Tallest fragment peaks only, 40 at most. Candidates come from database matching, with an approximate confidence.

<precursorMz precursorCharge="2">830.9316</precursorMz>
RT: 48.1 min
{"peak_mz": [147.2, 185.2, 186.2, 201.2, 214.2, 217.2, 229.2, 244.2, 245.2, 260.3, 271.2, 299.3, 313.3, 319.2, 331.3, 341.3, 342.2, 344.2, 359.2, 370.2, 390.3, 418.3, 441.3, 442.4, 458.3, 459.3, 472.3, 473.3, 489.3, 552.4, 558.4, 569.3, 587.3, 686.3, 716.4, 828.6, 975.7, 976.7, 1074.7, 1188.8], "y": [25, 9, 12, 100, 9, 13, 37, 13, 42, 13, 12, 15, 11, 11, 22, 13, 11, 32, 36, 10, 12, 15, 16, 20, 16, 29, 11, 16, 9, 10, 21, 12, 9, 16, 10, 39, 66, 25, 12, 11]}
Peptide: DIDENVFGNVVQAIK
Chance of being right: 99%
Mods: none | Molecular formula: C73H117N19O25 | Monoisotopic mass: 1659.8468 Da | Error: +1.1 ppm | Cleavages seen: 11 of 14 | Protein: Larval-specific very high density lipoprotein precursor (726182, A0A7M6UWP8) | Position in protein: 725-739 | Organism: Apis mellifera
Peak annotations: 147.2 y1; 201.2 a2; 229.2 b2; 260.3 y2; 313.3 y3-H2O; 331.3 y3; 344.2 b3; 441.3 y4-H2O; 442.4 y4-NH3; 459.3 y4; 473.3 b4; 558.4 y5; 569.3 b5-H2O; 587.3 b5; 686.3 b6; 828.6 y8; 975.7 y9; 976.7 y9 M+1; 1074.7 y10; 1188.8 y11

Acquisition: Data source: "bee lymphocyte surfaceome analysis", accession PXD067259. Organism(s): Apis mellifera. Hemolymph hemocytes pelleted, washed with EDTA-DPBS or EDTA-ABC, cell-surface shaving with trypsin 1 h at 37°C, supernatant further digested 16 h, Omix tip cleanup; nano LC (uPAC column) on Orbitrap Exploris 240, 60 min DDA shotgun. The sample: material: hemocytes; extract: cell-surface tryptic shaving peptides. Proteolysis was carried out with trypsin. Instrument: Orbitrap Exploris 240, HCD. Fragments were measured at unit resolution, so match them within 0.5 m/z.